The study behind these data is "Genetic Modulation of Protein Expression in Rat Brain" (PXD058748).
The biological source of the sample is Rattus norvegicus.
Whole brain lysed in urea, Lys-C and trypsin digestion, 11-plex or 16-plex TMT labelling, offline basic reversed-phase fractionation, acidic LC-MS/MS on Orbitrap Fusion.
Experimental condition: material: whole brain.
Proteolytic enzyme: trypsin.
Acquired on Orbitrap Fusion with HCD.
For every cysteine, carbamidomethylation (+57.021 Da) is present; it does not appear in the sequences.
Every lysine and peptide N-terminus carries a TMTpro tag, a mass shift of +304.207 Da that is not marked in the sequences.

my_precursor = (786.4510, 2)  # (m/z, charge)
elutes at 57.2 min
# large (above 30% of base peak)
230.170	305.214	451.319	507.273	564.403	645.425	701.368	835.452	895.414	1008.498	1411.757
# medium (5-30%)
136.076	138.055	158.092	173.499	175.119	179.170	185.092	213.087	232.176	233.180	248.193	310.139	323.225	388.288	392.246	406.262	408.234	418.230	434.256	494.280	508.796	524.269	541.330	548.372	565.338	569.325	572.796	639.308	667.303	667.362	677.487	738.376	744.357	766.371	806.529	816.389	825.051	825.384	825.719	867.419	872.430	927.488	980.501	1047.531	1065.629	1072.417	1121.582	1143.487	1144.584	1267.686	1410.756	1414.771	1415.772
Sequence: SDCVEILK, 99%
Modifications: only the fixed ones
Chemical formula: C56[13C]14H120N12[15N]4O21S
Intensity explained: 40%
Cleavages seen: 7 of 7
Ion assignments:
y1	451.319
y2	564.403
y3	677.487
y4	806.529
y6	1065.629
b1	392.246
b2	507.273
b3	667.303
b4	766.371
b5	895.414
b6	1008.498
b7	1121.582
a3	639.308
a4	738.376
a5	867.419
a6	980.501
intact tag	305.214